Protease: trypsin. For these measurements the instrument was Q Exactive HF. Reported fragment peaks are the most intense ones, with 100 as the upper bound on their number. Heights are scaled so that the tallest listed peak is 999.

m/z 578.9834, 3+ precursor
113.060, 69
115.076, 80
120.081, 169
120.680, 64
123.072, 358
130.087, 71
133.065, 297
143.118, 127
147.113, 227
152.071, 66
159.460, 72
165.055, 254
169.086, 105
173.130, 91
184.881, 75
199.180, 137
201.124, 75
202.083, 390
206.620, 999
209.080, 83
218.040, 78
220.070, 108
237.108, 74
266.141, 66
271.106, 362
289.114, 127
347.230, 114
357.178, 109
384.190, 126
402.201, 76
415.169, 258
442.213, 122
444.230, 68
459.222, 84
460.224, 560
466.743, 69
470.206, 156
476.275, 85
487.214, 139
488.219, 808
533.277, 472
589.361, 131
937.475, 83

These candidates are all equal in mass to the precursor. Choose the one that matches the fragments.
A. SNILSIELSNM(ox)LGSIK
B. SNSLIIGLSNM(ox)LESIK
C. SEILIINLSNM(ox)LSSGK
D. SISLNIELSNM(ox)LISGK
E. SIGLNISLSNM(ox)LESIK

B, peptide SNSLIIGLSNM(ox)LESIK.

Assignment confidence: confident, 99%
Interpreted peaks: 202.083 [b2]; 271.106 [b3-18]; 147.113 [y1]; 589.361 [y5]; 289.114 [b3]; 384.190 [b4-18]; 347.230 [y3]; 476.275 [y4]; 937.475 [y8]; 402.201 [b4]; 130.087 [y1-17]